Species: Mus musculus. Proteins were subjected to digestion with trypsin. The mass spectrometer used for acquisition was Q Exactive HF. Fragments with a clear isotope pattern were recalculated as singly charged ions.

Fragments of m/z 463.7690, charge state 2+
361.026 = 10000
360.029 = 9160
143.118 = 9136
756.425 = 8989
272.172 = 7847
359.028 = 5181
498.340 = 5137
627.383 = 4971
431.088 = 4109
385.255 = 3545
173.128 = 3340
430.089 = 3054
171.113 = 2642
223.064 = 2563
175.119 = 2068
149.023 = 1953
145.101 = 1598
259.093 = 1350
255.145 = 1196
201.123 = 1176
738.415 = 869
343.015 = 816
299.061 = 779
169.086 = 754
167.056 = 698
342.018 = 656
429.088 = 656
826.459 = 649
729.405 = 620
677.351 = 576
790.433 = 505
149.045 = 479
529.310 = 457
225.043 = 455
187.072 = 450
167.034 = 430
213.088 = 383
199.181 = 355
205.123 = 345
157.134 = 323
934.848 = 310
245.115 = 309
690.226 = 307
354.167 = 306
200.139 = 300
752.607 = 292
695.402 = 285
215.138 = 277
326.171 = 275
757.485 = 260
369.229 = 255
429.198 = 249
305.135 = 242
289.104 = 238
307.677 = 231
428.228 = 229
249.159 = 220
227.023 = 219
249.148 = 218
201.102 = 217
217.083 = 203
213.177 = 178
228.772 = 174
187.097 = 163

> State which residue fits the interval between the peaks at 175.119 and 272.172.
Measured gap 97.053 versus residue mass 97.053: a match to proline (P).

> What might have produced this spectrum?
GIEEILPR - 99%

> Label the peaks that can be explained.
{"a(2)+": 143.118, "y(6)+": 756.425, "y(2)+": 272.172, "y(4)+": 498.340, "y(5)+": 627.383, "y(3)+": 385.255, "b(2)+": 171.113, "y(1)+": 175.119, "int. EE": 259.093, "y(2)-NH3+": 255.145, "y(6)-H2O+": 738.415, "b(4)+": 429.198}